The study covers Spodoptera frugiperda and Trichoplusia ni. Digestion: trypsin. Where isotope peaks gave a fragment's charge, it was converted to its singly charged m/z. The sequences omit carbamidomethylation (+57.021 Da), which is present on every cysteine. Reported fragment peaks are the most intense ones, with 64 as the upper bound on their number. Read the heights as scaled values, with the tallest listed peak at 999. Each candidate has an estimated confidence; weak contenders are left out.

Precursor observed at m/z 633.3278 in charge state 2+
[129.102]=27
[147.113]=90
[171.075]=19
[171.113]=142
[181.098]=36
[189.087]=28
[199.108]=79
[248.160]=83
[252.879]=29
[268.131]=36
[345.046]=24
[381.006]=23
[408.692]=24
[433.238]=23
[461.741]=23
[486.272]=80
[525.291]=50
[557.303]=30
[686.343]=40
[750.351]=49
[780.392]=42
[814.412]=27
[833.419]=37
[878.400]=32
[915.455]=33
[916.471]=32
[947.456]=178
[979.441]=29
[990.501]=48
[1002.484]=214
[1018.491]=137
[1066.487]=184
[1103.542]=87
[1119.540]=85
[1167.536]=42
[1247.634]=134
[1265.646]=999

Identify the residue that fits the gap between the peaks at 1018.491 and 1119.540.
The difference is 101.049, which corresponds to threonine (T), residue mass 101.048.

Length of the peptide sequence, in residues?
It has 11 residues.

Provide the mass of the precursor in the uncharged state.
The expression (m/z − 1.00728) × 2 evaluates to 1264.641 Da.

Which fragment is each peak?
147.113 y1 +K | 248.160 y2 +T | 433.238 y4 +NA | 780.392 y7 +PSY | 525.291 y9²⁺ +IR | 486.272 b4 | 833.419 b7 +PSY | 947.456 b8 +N | 1018.491 b9 +A | 1119.540 b10 +T | 129.102 y1-H2O | 408.692 b7-NH3²⁺ | 189.087 a2 | 990.501 a9 | 1265.646 p

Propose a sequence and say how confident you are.
SEIRPSYNATK (confident)

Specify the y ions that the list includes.
y1, y2, y4, y7 and y9.

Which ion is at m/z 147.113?
The identity of the m/z 147.113 peak is y1: the last residue (K), charge 1+.